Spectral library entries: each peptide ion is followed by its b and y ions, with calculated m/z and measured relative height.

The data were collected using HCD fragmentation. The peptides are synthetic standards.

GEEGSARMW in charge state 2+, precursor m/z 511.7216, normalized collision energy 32
187.071 [560] b2
205.097 [140] y1
316.114 [40] b3
325.658 [20] y5++
336.138 [60] y2
409.677 [10] b8++
492.239 [140] y3
563.276 [220] y4
650.308 [270] y5
687.306 [70] b7
707.329 [1000] y6
818.346 [240] b8
836.372 [750] y7

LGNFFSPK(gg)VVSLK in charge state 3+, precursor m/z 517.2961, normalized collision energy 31
147.113 [260] y1
171.113 [180] b2
260.197 [100] y2
285.156 [150] b3
347.229 [270] y3
432.224 [100] b4
442.782 [1000] y7++
446.297 [210] y4
486.298 [280] y8++
545.366 [250] y5
559.832 [100] y9++
579.293 [50] b5
633.366 [120] y10++
666.325 [70] b6
690.388 [90] y11++
702.388 [30] b12++
718.898 [220] y12++
787.504 [80] y6
884.556 [580] y7
971.588 [400] y8
1118.657 [140] y9

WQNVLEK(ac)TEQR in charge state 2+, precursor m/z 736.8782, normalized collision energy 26
175.119 [50] y1
303.178 [100] y2
315.145 [530] b2
429.188 [230] b3
432.220 [80] y3
473.254 [20] y7++
528.257 [190] b4
533.268 [210] y4
579.809 [10] y9++
641.341 [50] b5
643.839 [60] y10++
703.373 [310] y5
770.383 [30] b6
832.416 [480] y6
940.489 [30] b7
945.500 [870] y7
1044.568 [240] y8
1158.611 [1000] y9
1286.670 [60] y10
1298.638 [20] b10

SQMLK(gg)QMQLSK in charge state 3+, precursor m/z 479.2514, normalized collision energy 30
147.113 [230] y1
216.098 [1000] b2
234.145 [480] y2
303.668 [20] y5++
347.138 [270] b3
347.229 [310] y3
351.684 [30] b5++
475.287 [250] y4
488.766 [280] y7++
545.308 [240] y8++
601.805 [40] b9++
606.328 [500] y5
610.828 [190] y9++
702.360 [30] b5
734.387 [440] y6
830.419 [30] b6
976.524 [220] y7
1089.609 [50] y8

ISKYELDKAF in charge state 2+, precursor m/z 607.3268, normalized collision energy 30
166.086 [510] y1
201.123 [360] b2
237.123 [490] y2
329.218 [210] b3
365.218 [330] y3
425.221 [40] b7++
480.245 [260] y4
489.269 [160] b8++
492.282 [310] b4
507.269 [950] y8++
524.787 [740] b9++
550.785 [1000] y9++
593.329 [310] y5
621.324 [230] b5
722.372 [340] y6
734.408 [190] b6
849.435 [330] b7
885.435 [810] y7
977.530 [220] b8
1013.530 [220] y8
1048.567 [80] b9
1100.562 [240] y9

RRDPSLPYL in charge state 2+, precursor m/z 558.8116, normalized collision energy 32
132.102 [30] y1
263.148 [10] b4++
295.165 [180] y2
306.664 [120] b5++
313.210 [90] b2
363.206 [230] b6++
392.218 [1000] y3
411.733 [270] b7++
428.236 [510] b3
493.264 [310] b8++
505.302 [110] y4
612.321 [20] b5
689.387 [370] y6
725.405 [160] b6
985.521 [20] b8

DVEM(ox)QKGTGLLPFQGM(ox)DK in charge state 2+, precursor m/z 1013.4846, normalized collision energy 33
147.113 [109] y1
215.103 [272] b2
262.140 [152] y2
344.145 [359] b3
409.175 [109] y3
466.197 [402] y4
491.181 [207] b4
594.255 [141] y5
619.239 [76] b5
704.369 [43] y13++
741.324 [98] y6
747.334 [43] b6
768.398 [22] y14++
804.356 [43] b7
838.376 [1000] y7
841.916 [22] y15++
905.403 [43] b8
951.460 [141] y8
962.425 [33] b9
1064.544 [22] y9
1075.509 [43] b10
1121.566 [87] y10
1188.593 [98] b11
1222.614 [54] y11
1279.635 [196] y12
1407.730 [54] y13
1432.714 [11] b13
1535.789 [11] y14

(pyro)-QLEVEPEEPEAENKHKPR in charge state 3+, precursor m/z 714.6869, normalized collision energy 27
175.119 [10] y1
225.123 [50] b2
272.172 [40] y2
354.166 [210] b3
400.267 [20] y3
453.234 [150] b4
537.326 [20] y4
582.277 [20] b5
603.323 [170] y10++
667.844 [60] y11++
732.365 [30] y12++
780.892 [1000] y13++
845.413 [220] y14++
894.947 [40] y15++
979.543 [10] y8
1205.639 [40] y10

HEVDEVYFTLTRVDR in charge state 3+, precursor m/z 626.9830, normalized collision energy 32
175.119 [350] y1
267.109 [580] b2
366.177 [60] b3
389.214 [20] y3
481.204 [50] b4
504.285 [30] y8++
585.817 [90] y9++
635.351 [150] y10++
699.872 [350] y11++
709.315 [80] b6
757.386 [340] y12++
795.402 [20] b13++
806.920 [1000] y13++
852.915 [60] b14++
860.495 [20] y7
871.441 [840] y14++

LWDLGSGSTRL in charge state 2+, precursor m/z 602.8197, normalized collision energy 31
300.171 [220] b2
389.251 [20] y3
415.198 [380] b3
476.283 [20] y4
533.304 [100] y5
546.278 [30] y10++
585.303 [10] b5
620.336 [140] y6
677.358 [670] y7
790.442 [400] y8
905.469 [1000] y9
1073.537 [20] b10
1091.548 [90] y10

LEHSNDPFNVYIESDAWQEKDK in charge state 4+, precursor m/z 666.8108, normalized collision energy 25
147.113 [30] y1
243.134 [30] b2
262.140 [20] y2
348.651 [50] b6++
380.193 [20] b3
390.235 [10] y3
397.177 [120] b7++
452.730 [20] y7++
470.712 [80] b8++
504.572 [40] y12+++
519.277 [10] y4
527.733 [220] b9++
537.595 [10] y13+++
553.759 [70] y9++
577.267 [170] b10++
581.268 [20] b5
618.281 [260] y10++
647.336 [20] y5
656.983 [80] y16+++
658.799 [30] b11++
674.823 [550] y11++
696.295 [210] b6
756.354 [1000] y12++
793.348 [140] b7
805.888 [290] y13++
833.415 [40] y6
862.910 [560] y14++
904.452 [40] y7
936.444 [50] y15++
940.416 [110] b8
984.971 [20] y16++
1019.479 [20] y8
1054.459 [120] b9
1106.511 [60] y9
1153.527 [60] b10
1235.554 [60] y10
1348.638 [20] y11
1511.701 [10] y12

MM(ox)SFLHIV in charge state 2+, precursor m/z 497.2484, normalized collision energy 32
118.086 [170] y1
231.170 [440] y2
279.083 [760] b2
366.115 [160] b3
368.229 [960] y3
382.167 [800] b6++
431.728 [120] y7++
438.709 [70] b7++
481.313 [380] y4
513.184 [240] b4
626.268 [440] b5
628.382 [220] y5
715.414 [1000] y6
763.327 [550] b6
862.449 [630] y7

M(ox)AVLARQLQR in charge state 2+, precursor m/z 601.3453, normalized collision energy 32
175.119 [1000] y1
219.080 [270] b2
303.178 [110] y2
318.148 [460] b3
386.233 [50] y6++
416.262 [70] y3
431.232 [40] b4
442.775 [70] y7++
492.309 [50] y8++
502.269 [30] b5
527.828 [230] y9++
544.320 [230] y4
658.370 [70] b6
771.458 [40] y6
786.429 [30] b7
899.513 [80] b8
1027.572 [200] b9